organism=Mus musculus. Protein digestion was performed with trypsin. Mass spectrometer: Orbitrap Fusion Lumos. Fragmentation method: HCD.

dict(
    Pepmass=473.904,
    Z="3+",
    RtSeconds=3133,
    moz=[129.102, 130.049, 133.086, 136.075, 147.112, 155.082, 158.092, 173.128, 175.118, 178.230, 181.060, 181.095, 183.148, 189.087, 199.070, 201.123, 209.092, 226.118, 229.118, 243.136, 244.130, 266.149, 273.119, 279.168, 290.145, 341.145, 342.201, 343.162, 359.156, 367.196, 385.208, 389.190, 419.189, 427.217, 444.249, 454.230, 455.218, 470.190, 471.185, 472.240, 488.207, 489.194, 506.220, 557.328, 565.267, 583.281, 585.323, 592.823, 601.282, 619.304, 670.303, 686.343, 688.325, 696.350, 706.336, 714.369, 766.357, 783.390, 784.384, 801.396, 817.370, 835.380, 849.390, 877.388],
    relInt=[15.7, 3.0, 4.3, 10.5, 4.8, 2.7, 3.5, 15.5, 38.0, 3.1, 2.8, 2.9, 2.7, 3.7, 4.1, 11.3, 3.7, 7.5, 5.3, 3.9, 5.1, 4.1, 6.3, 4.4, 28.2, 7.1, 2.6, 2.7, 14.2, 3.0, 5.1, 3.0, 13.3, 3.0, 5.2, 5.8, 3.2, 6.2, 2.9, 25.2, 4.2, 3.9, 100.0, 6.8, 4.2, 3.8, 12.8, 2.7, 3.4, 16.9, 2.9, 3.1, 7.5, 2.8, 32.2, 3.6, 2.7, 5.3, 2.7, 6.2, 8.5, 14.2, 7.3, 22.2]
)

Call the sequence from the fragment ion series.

Precursor: m/z 473.904; charge: 3+; neutral mass: 1418.690 Da.

y ladder, read from the C-terminal end, beginning with water plus a proton (19.018):
y1 175.118: +156.100 = R
y2 290.145: +115.027 = D
y3 419.189: +129.044 = E
y4 506.220: +87.031 = S
y5 619.304: +113.084 = L/I
y6 706.336: +87.032 = S
y7 835.380: +129.044 = E
From the last y ion up to MH+: 584.32 = a gap (residues unknown)

Series: b; read from: N-terminus; start: a proton (1.007):
b2 244.130: +243.123 = possibly D + K, or R + S (order not shown)
b3 359.156: +115.026 = D
b4 472.240: +113.084 = L/I
b5 585.323: +113.083 = L/I
b6 714.369: +129.046 = E
b7 801.396: +87.027 = S

That gives [243.123 Da]DLLESLSEDR; these steps do not settle the rest. Read L as L or I.

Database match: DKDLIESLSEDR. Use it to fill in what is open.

DK weighs 243.122, for the gap of 243.123.
Whole peptide: calculated 1418.689 Da, measured 1418.690.

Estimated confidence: 0.99
Fragment matches: 158.092 -> y1-NH3, 173.128 -> internal SL-CO, 175.118 -> y1, 201.123 -> internal SL, 226.118 -> b2-H2O, 229.118 -> internal DL, 243.136 -> internal IE, 244.130 -> b2, 273.119 -> y2-NH3, 290.145 -> y2, 341.145 -> b3-H2O, 342.201 -> internal DLI, 359.156 -> b3, 419.189 -> y3, 454.230 -> b4-H2O, 455.218 -> b4-NH3, 472.240 -> b4, 488.207 -> y4-H2O, 489.194 -> y4-NH3, 506.220 -> y4, 557.328 -> a5, 585.323 -> b5, 619.304 -> y5, 688.325 -> y6-H2O, 696.350 -> b6-H2O, 706.336 -> y6, 714.369 -> b6, 783.390 -> b7-H2O, 801.396 -> b7, 817.370 -> y7-H2O, 835.380 -> y7